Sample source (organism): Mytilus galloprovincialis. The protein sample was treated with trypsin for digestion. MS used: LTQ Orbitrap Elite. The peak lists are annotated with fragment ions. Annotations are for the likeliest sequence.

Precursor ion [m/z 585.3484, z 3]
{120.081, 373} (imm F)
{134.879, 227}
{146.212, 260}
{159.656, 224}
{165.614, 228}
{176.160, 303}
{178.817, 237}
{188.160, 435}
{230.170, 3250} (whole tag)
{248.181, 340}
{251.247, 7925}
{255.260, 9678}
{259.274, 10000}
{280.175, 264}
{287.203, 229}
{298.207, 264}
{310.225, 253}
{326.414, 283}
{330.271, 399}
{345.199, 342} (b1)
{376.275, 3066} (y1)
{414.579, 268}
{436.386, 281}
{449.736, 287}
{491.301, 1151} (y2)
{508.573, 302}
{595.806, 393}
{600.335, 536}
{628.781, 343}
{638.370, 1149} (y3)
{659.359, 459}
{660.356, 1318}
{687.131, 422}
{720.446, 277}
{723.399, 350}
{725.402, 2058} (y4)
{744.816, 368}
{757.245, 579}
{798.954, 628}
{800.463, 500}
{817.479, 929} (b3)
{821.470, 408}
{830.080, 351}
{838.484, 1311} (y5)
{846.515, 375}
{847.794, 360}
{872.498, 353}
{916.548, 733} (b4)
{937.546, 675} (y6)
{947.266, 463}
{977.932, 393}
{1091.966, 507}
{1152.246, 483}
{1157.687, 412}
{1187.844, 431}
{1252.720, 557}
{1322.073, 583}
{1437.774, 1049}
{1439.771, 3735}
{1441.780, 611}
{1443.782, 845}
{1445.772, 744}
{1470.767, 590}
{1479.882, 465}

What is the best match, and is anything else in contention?
[TMT6plex]-DK[TMT6plex]DVLSFDK[TMT6plex] [very high]

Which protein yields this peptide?
Uncharacterized protein (MGAL_10B038214, A0A8B6CNY4), residues 818 to 826.